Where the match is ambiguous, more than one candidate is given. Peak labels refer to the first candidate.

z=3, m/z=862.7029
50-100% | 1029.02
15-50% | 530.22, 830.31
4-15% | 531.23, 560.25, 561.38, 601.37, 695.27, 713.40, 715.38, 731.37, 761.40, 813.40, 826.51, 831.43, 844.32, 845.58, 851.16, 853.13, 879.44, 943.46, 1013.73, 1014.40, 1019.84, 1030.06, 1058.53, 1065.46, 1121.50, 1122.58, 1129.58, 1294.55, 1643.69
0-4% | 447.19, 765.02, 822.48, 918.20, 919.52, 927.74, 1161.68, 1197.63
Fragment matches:
530.22 y4
601.37 y5
715.38 y6
830.31 y7
943.46 y8
1058.53 y9
1129.58 y10
1014.40 y18^2
447.19 b4
560.25 b5
1065.46 b10
1294.55 b12
765.02 b14^2
1643.69 b15
822.48 b15^2
1029.02 b19^2
695.27 y12-H2O^2
1197.63 b22-H2O^2
531.23 y4 iso1
831.43 y7 iso1
Top candidate: VM[Oxidation]AEIN[Deamidated]GGEFNDYADIDNAPEER, fairly high, 85%
Formula: C108H160N28O44S
Monoisotopic mass: 2585.0864 Da
Precursor error: +0.2 ppm
Explained intensity: 73%
Bonds covered: 11 of 22
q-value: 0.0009
Measured neutral mass: 2585.087 Da
Order taken from the database: V1-E4, N6-F10, N11-D12, P20-R23

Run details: Species listed for the study: Bathymodiolus thermophilus and Bathymodiolus azoricus. The digestion used trypsin. Low-resolution MS/MS; allow 0.5 m/z on fragment masses.